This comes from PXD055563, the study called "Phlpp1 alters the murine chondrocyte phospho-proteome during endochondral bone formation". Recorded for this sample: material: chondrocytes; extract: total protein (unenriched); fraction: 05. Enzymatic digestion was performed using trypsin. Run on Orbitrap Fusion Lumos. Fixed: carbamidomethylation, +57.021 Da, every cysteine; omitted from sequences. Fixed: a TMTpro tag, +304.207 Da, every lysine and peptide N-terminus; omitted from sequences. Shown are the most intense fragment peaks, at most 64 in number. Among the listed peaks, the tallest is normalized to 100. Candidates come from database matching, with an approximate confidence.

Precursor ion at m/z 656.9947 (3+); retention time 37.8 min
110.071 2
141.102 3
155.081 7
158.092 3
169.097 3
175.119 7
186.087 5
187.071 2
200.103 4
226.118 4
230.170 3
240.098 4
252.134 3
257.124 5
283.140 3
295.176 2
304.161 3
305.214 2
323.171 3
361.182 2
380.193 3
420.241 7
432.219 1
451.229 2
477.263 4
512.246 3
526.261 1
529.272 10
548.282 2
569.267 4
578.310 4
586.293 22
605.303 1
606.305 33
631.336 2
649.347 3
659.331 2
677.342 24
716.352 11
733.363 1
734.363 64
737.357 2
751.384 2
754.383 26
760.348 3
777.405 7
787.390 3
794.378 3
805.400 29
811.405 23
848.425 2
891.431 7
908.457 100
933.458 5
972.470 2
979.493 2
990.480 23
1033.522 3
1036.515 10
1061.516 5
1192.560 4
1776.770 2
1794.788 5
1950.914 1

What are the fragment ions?
175.119 y1 +R
304.161 y2 +E
361.182 y3 +G
432.219 y4 +A
529.272 y5 +P
586.293 y6 +G
754.383 y8 +PA
811.405 y9 +G
908.457 y10 +P
979.493 y11 +A
1036.515 y12 +G
420.241 b1 +D
477.263 b2 +G
606.305 b3 +E
677.342 b4 +A
734.363 b5 +G
805.400 b6 +A
933.458 b7 +Q
990.480 b8 +G
1061.516 b9 +A
158.092 y1-NH3
512.246 y5-NH3
569.267 y6-NH3
737.357 y8-NH3
794.378 y9-NH3
891.431 y10-NH3
659.331 b4-H2O
716.352 b5-H2O
787.390 b6-H2O
972.470 b8-H2O
578.310 a3
649.347 a4
777.405 a6
1033.522 a9
141.102 internal-AP-CO
155.081 internal-PG
169.097 internal-AP
186.087 internal-QG
187.071 internal-GE
200.103 internal-AQ
226.118 internal-GAP
252.134 internal-PGP
257.124 internal-GAQ
283.140 internal-GAPG
323.171 internal-APGP
380.193 internal-PGPAG
451.229 internal-PAGPAG
305.214 whole tag

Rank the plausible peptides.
{"DGEAGAQGAPGPAGPAGER": "99%"}

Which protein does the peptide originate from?
Collagen alpha-1(I) chain (Col1a1, P11087), residues 602 to 620.

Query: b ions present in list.
b1, b2, b3, b4, b5, b6, b7, b8 and b9.